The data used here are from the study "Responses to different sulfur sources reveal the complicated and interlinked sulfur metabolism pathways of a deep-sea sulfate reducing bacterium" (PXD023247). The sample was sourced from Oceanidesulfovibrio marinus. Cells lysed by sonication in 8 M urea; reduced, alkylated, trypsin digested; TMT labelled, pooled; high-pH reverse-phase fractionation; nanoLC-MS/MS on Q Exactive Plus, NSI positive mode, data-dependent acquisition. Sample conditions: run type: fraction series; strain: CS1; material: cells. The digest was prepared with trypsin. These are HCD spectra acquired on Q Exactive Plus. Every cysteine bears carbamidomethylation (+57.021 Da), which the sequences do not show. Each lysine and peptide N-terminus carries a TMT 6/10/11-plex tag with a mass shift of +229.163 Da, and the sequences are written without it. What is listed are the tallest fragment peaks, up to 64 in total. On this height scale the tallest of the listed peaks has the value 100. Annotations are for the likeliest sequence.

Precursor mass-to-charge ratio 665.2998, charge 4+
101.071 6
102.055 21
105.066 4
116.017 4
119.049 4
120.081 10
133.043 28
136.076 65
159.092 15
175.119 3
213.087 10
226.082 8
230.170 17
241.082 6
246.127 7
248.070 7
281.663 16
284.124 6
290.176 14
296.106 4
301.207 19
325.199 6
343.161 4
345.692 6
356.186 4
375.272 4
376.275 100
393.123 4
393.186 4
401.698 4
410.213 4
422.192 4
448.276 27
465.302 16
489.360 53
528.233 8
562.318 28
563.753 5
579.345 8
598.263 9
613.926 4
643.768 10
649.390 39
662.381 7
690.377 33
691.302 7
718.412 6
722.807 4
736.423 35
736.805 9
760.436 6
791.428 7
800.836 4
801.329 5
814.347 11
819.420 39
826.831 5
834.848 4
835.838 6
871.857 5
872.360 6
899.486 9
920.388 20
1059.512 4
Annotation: 376.275 y1; 136.076 immonium Y; 489.360 y2; 819.420 b5; 649.390 y3; 736.423 y4; 690.377 b4; 133.043 immonium C(cam); 562.318 b3; 448.276 b2; 102.055 immonium E; 920.388 y12(2+); 301.207 b1; 230.170 cleaved tag; 159.092 immonium W; 814.347 y10(2+); 213.087 internal-PD; 120.081 immonium F; 899.486 y5; 248.070 internal-SC; 791.428 a5; 662.381 a4; 325.199 y3(2+); 101.071 immonium Q; 284.124 internal-PDA; 872.360 y11(2+) M+1; 718.412 y4-18; 871.857 y11(2+); 1059.512 y6
Candidates:
1) AFNQEPDACWECYSCIK, carrying a sodium ion in place of a proton (+21.982 Da) at an undetermined site 90%
Source protein: Adenylyl-sulfate reductase subunit beta (aprB, A0A6P1ZM66) | Observed mass: 2657.170 Da